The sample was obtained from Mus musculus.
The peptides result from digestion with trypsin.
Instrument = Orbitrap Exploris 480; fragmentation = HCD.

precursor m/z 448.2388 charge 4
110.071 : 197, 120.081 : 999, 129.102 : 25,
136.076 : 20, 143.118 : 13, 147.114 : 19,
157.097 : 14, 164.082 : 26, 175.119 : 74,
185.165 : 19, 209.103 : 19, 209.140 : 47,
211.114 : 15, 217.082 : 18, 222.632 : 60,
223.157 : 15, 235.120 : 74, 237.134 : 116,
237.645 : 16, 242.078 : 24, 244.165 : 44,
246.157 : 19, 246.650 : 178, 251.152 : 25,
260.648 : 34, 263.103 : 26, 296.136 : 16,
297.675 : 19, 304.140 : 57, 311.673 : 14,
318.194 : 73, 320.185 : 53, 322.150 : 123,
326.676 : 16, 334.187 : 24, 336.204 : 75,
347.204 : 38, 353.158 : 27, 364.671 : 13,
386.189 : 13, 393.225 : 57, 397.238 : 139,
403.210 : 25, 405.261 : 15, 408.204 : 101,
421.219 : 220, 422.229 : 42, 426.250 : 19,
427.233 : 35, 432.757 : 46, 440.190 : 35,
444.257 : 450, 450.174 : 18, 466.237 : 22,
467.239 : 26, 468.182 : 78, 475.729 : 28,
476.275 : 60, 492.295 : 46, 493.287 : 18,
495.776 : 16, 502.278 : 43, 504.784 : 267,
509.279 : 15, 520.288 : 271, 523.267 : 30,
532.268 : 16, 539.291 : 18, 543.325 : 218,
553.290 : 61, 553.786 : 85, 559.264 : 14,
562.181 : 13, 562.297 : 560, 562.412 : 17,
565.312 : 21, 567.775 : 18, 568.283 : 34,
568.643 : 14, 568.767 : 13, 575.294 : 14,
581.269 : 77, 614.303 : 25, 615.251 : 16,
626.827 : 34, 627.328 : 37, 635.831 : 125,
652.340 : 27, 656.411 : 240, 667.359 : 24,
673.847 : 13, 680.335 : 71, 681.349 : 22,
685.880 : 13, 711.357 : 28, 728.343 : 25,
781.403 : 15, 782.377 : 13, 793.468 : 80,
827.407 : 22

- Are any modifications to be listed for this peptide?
  Affirmative: deamidation on N7.

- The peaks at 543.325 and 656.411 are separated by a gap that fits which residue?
  Gap 113.086: leucine or isoleucine (L/I), residue mass 113.084.

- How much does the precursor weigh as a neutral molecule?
  With 1.00728 as the proton mass, (m/z − 1.00728) × 4 = 1788.926 Da.

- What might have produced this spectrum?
  SPHVVFN(deam)GSAHLVPTAR - confident

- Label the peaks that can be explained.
  120.081 [F immonium], 562.297 [y11^2], 444.257 [y4], 520.288 [b5], 504.784 [y10^2], 656.411 [y6], 421.219 [b4], 543.325 [y5], 110.071 [H immonium], 397.238 [y7^2], 635.831 [y12^2], 322.150 [b3], 237.134 [internal HV], 553.786 [y11-NH3^2], 793.468 [y7], 336.204 [internal HVV], 175.119 [y1], 235.120 [internal PH], 553.290 [y11-H2O^2], 476.275 [y9^2], 222.632 [y4^2], 304.140 [b3-H2O], 393.225 [a4], 209.140 [internal HV-CO], 432.757 [y8^2], 492.295 [a5], 502.278 [b5-H2O], 347.204 [y3], 627.328 [y12-H2O^2 iso1], 427.233 [y4-NH3], 260.648 [b5^2], 626.827 [y12-H2O^2], 353.158 [internal GSAH], 263.103 [internal FN(deam)], 403.210 [b4-H2O], 251.152 [internal HL], 667.359 [b6], 334.187 [internal PHV], 209.103 [internal AH], 246.157 [y2], 426.250 [y4-H2O], 567.775 [b11^2], 296.136 [internal SAH], 495.776 [y10-H2O^2], 223.157 [internal HL-CO], 211.114 [b4^2], 157.097 [a2], 673.847 [b13^2], 782.377 [b7]

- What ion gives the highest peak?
  m/z 120.081 is labelled F immonium, which refers to the immonium ion of phenylalanine.

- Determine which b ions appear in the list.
  b3, b4, b5, b6, b7, b11 and b13.

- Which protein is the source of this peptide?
  Obscurin-like protein 1 (Obsl1, D3YYU8), residues 601 to 617.

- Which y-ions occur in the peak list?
  y1, y2, y3, y4, y5, y6, y7, y8, y9, y10, y11 and y12.